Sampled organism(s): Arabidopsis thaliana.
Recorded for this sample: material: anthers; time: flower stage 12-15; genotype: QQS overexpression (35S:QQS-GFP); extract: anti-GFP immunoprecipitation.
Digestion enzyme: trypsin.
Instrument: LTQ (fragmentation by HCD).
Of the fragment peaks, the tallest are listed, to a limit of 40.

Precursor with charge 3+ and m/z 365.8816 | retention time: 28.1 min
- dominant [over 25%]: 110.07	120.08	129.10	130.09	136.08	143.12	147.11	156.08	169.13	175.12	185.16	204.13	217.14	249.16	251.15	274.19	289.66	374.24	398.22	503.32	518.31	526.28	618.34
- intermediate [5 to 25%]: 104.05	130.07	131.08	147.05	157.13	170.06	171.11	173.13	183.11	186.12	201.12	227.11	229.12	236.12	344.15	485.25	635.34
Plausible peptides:
- LHFQPVGLGK, firm, 99%
Theoretical neutral mass: 1094.6237 Da
Matched intensity: 44%
Bonds covered: 6 of 9
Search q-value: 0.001
Protein's organism: Arabidopsis thaliana
Peak assignments: [(110.07, "imm. H"), (120.08, "imm. F"), (129.10, "y1-H2O"), (130.09, "y1-NH3"), (147.11, "y1"), (186.12, "y2-H2O"), (204.13, "y2"), (251.15, "b2"), (374.24, "y4"), (398.22, "b3"), (526.28, "b4")]